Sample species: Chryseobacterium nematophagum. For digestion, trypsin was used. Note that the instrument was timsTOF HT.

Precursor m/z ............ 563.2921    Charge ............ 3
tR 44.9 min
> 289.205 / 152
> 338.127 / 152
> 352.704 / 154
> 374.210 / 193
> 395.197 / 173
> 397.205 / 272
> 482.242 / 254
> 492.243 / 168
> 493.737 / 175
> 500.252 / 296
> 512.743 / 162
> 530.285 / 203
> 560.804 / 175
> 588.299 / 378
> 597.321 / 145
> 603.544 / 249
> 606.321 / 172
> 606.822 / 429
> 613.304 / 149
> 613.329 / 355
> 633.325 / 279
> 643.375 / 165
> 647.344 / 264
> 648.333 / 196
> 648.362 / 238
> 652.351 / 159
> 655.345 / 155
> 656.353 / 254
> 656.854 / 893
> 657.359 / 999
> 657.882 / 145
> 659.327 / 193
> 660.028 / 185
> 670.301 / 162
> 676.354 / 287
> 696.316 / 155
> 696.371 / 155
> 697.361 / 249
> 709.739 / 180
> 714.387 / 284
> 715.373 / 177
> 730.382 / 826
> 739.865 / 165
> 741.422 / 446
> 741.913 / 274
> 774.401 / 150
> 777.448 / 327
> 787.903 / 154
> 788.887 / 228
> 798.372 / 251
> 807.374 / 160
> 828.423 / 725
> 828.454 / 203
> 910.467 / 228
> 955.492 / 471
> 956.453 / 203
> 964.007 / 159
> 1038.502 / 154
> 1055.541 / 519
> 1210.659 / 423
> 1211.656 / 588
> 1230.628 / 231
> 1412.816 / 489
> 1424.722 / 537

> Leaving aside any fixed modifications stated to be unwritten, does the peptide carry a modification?
Yes. To report: deamidation on N13.

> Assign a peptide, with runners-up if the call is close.
- LDFTGVVQNTITN(deam)HK [good]

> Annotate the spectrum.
[(657.359, "y12++ isotope"), (656.854, "y12++"), (730.382, "y13++"), (828.423, "y7"), (1211.656, "y11"), (1055.541, "y9"), (613.329, "y5"), (500.252, "y4"), (714.387, "y6"), (633.325, "b6"), (482.242, "y4-H2O"), (697.361, "y6-NH3"), (648.333, "y12-NH3++"), (606.321, "y11++"), (696.371, "y6-H2O"), (787.903, "y14++"), (1038.502, "y9-NH3"), (597.321, "y11-H2O++")]